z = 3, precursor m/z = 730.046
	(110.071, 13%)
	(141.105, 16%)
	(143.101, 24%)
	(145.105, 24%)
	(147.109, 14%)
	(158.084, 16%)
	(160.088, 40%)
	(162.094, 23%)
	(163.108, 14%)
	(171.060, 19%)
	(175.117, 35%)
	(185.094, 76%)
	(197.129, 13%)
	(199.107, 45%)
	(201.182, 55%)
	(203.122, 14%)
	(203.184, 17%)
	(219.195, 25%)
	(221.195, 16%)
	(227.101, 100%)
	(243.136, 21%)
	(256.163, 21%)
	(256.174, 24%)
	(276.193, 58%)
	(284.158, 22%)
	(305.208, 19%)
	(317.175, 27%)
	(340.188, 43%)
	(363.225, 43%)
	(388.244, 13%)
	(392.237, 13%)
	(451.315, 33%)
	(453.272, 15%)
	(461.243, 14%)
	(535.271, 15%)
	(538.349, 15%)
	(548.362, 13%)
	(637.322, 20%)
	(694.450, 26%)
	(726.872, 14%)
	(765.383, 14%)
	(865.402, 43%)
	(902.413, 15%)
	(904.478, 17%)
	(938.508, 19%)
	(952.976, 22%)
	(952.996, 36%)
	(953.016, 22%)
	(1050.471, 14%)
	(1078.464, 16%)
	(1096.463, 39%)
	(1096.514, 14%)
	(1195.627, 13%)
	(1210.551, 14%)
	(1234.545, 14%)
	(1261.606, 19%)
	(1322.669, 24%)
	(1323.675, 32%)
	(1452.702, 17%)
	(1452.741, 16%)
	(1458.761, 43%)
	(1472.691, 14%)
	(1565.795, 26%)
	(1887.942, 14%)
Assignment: (ac)-AAVPELLEQQEEDRSK(itraq8) [confident, 99%]
PTMs: acetylation on the N-terminus and an iTRAQ 8-plex tag on K16 | Calculated mass: 2187.1326 Da | Intensity explained: 28% | Backbone bonds with an ion: 11 of 15 | Protein's organism: Mus musculus | Residues the ladder does not order: A1-A2, E5-L6, Q10-E11, E12-D13
Peaks accounted for:
b_2: 185.094
PEL internal: 340.188
y_13++: 952.996
y_1: 451.315
y_8: 1323.675
y_3: 694.450
y_10: 1565.795
b_3: 284.158
a_3: 256.163
y_5: 938.508
y_12++: 904.478
y_9: 1452.741
PELL internal: 453.272
y_2: 538.349
y_9++: 726.872
y_5-NH3++: 461.243
y_13-NH3: 1887.942
y_7: 1195.627

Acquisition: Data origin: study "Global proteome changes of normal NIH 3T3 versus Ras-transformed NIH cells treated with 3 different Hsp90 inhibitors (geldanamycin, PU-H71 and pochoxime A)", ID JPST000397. The sample under study is from Mus musculus. Recorded for this sample: material: cultured fibroblast cells; time: 24 h treatment; medium: DMEM with 10% fetal bovine serum; mixed in run: normal NIH-3T3 and Ras-transformed NIH-3T3 cells treated with vehicle (DMSO), geldanamycin, PU-H71 or pochoxime A. enzyme=trypsin. The peptides were measured on TripleTOF 5600.